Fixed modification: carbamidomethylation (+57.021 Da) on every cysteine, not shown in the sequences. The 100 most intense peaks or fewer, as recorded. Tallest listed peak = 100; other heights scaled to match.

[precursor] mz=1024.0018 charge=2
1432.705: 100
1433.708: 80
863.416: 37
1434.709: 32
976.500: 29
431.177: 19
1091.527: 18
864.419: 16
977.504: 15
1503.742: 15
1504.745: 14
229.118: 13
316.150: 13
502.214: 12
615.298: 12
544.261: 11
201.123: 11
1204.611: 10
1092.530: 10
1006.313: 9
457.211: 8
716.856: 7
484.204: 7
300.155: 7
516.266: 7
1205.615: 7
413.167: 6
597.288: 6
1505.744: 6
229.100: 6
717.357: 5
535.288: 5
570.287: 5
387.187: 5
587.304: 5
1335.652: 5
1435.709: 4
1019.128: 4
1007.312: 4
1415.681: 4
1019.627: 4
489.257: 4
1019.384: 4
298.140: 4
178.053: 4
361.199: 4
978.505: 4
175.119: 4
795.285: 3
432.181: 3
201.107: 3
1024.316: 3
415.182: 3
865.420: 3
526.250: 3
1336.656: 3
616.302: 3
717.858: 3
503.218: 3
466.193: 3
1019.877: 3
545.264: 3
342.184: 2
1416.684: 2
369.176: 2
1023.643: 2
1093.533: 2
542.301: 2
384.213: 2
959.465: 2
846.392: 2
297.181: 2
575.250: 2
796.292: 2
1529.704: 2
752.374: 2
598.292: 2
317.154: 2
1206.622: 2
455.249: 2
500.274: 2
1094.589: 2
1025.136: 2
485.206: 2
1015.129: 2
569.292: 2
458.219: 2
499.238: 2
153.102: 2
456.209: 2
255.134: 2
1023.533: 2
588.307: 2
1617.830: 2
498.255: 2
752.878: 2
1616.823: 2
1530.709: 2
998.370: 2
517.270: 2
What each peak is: 1432.705 -> y11, 1433.708 -> y11 isotope, 863.416 -> y6, 1434.709 -> y11 2nd isotope, 976.500 -> y7, 431.177 -> b4, 1091.527 -> y8, 864.419 -> y6 isotope, 977.504 -> y7 isotope, 1503.742 -> y12, 1504.745 -> y12 isotope, 229.118 -> b2, 316.150 -> b3, 615.298 -> b6, 544.261 -> b5, 201.123 -> a2, 1204.611 -> y9, 1092.530 -> y8 isotope, 457.211 -> internal PMLD, 716.856 -> y11 2+, 300.155 -> internal DLA, 516.266 -> a5, 1205.615 -> y9 isotope, 413.167 -> b4-H2O, 597.288 -> b6-H2O, 1505.744 -> y12 2nd isotope, 229.100 -> internal PM, 717.357 -> y11 2+ isotope, 387.187 -> internal SDLA, 587.304 -> a6, 1335.652 -> y10, 1435.709 -> y11 3rd isotope, 1415.681 -> y11-NH3, 489.257 -> y3, 298.140 -> b3-H2O, 361.199 -> y2, 978.505 -> y7 2nd isotope, 175.119 -> y1, 432.181 -> b4 isotope, 201.107 -> internal PM-CO, 865.420 -> y6 2nd isotope, 526.250 -> b5-H2O, 1336.656 -> y10 isotope, 616.302 -> b6 isotope, 717.858 -> y11 2+ 2nd isotope, 545.264 -> b5 isotope, 342.184 -> internal PML, 1416.684 -> y11-NH3 isotope, 1093.533 -> y8 2nd isotope, 959.465 -> y7-NH3, 846.392 -> y6-NH3, 752.374 -> y12 2+, 598.292 -> b6-H2O isotope, 317.154 -> b3 isotope, 1206.622 -> y9 2nd isotope, 458.219 -> internal PMLD isotope, 588.307 -> a6 isotope, 1617.830 -> y13 isotope, 752.878 -> y12 2+ isotope, 1616.823 -> y13, 517.270 -> a5 isotope
Proposed peptides:
- DLSDLAPMLDLPNYQWR, 0.99
PTMs: none | Error: +0.5 ppm | Backbone bonds with an ion: 13 of 16 | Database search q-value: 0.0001 | Protein match: Serine esterase (sll1284, P73192) | Position in protein: 36-52

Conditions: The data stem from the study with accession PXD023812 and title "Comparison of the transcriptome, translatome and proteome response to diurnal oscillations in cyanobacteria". Sampled organism(s): Synechocystis sp. PCC 6803 substr. GT-I. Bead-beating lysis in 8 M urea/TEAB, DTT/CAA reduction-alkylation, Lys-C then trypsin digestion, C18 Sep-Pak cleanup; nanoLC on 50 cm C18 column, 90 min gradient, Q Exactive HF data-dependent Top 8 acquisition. Experimental condition: strain: PCC 6803 substrain GT-I; material: cells; medium: BG-11; setting: turbidostat photobioreactor, artificial day-night light regime, 7% CO2. The enzyme used for digestion was trypsin. The peptide ions were fragmented by HCD; the mass spectrometer was Q Exactive HF.